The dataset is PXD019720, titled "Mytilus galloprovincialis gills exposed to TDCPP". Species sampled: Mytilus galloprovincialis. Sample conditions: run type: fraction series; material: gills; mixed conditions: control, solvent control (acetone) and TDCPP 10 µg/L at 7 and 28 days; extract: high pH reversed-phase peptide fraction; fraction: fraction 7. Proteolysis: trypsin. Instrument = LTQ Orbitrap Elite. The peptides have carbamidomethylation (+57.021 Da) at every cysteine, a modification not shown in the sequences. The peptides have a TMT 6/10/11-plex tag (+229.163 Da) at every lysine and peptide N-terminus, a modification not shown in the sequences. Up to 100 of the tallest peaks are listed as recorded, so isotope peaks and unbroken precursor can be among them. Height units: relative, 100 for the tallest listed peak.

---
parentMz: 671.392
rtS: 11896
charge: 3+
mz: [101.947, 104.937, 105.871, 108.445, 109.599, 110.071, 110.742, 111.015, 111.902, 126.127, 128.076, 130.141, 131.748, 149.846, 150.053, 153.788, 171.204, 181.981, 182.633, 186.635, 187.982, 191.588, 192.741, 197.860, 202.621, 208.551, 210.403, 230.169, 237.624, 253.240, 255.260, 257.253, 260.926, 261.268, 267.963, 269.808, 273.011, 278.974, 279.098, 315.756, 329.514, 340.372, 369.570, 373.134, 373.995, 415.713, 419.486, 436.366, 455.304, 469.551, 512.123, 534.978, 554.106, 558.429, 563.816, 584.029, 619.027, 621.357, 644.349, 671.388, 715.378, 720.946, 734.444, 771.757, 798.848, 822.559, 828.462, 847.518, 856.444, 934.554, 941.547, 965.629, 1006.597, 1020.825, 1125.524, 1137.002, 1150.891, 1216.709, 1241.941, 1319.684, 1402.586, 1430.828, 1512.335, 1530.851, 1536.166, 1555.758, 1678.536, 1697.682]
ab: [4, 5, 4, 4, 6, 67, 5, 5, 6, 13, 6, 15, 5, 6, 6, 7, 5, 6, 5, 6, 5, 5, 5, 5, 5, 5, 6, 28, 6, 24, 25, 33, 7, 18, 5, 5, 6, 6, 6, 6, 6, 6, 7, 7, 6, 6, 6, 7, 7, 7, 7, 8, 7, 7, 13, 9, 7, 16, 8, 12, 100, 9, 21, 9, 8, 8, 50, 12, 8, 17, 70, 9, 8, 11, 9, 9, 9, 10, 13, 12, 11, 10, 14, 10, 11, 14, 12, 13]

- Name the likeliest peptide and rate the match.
  IQEDILHSLLNMK
Confidence: 99%
Competing matches: none found

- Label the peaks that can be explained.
  715.378	b4
941.547	b6
110.071	Imm-H
828.462	b5
230.169	whole tag
734.444	y4
934.554	y6
621.357	y3
130.141	tag reporter
126.127	tag reporter
847.518	y5
671.388	prec³⁺
373.134	internal QED

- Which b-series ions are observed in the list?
  b4, b5 and b6.

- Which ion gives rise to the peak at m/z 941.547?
  The peak at m/z 941.547 is b6: the first 6 residues (IQEDIL), charge 1+.

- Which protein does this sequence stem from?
  SUEL-type lectin domain-containing protein (MGAL_10B066963, A0A8B6FCB4), residues 49 to 61.

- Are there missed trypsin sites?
  None present.